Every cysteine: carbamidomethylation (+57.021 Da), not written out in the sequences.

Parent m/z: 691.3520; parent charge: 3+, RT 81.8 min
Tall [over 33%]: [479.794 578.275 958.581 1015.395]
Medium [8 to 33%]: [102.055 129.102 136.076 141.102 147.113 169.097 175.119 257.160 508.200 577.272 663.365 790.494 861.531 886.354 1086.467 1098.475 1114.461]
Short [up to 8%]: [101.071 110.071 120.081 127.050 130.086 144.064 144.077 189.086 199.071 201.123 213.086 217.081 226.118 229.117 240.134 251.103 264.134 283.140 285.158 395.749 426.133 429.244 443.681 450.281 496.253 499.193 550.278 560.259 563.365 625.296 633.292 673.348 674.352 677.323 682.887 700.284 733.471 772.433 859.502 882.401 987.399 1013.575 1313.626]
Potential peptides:
  SPDREDGEEVPAGGILFKR	99%
PTMs: none
Formula: C89H142N26O31
Source protein: Synemin (Synm, Q70IV5)
Residues: 1049-1067
Taxon: Mus musculus
Residues whose order the peaks leave open: S1-D6, G7-E8, G14-I15, F17-K18
Ion assignments: {"imm(E)": 102.06, "imm(F)": 120.08, "int(PA-CO)": 141.10, "int(PA)": 169.10, "y(1)+": 175.12, "int(EV-CO)": 201.12, "int(PD)": 213.09, "int(PAG)": 226.12, "int(EV)": 229.12, "int(PAGG)": 283.14, "y(7)++": 395.75, "b(8)++": 443.68, "y(3)+": 450.28, "y(9)++": 479.79, "b(9)-H2O++": 499.19, "b(9)++": 508.20, "y(4)+": 563.37, "b(6)+": 700.28, "y(6)+": 733.47, "y(7)+": 790.49, "y(8)+": 861.53, "b(8)+": 886.35, "y(9)+": 958.58, "a(9)+": 987.40, "b(9)+": 1015.40, "a(10)+": 1086.47, "b(10)+": 1114.46}

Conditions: This sample is of Mus musculus origin. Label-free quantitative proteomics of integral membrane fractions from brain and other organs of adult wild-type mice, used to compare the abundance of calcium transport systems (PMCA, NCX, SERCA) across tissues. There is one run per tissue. Sample details: genotype: wild type; material: bladder; extract: integral membrane fraction (carbonate-extracted); time: adult. Digestion: trypsin.